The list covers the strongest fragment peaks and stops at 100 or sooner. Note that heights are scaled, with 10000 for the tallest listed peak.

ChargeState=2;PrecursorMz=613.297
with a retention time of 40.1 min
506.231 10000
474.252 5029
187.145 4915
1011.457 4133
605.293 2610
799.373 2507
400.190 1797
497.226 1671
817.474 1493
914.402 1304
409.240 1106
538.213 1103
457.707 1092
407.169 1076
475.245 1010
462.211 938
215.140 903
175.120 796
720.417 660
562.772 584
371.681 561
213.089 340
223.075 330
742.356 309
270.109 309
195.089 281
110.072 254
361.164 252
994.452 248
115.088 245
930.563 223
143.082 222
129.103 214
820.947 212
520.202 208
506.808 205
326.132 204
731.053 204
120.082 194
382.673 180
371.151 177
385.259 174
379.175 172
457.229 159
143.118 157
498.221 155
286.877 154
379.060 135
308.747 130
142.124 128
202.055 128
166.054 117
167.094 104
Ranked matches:
#1 TLPDGHMPAMR: 99%
Modifications: none | Molecular formula: C51H84N16O15S2 | From protein: Actin-binding LIM protein 1 (ABLIM1, O14639) | Protein positions: 690-700 | Precursor neutral mass: 1224.579 Da
Assignments: 175.120 y1, 474.252 y4, 605.293 y5, 742.356 y6, 371.681 y6(2+), 799.373 y7, 400.190 y7(2+), 914.402 y8, 457.707 y8(2+), 1011.457 y9, 506.231 y9(2+), 562.772 y10(2+), 215.140 b2, 457.229 y4-NH3, 497.226 y9-H2O(2+), 187.145 a2, 167.094 GH-CO internal, 195.089 GH internal, 213.089 PD internal, 270.109 PDG internal, 326.132 GHM internal, 407.169 PDGH internal, 538.213 PDGHM internal, 110.072 imm H

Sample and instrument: Sample source (organism): Homo sapiens. Peptide fragmentation: HCD.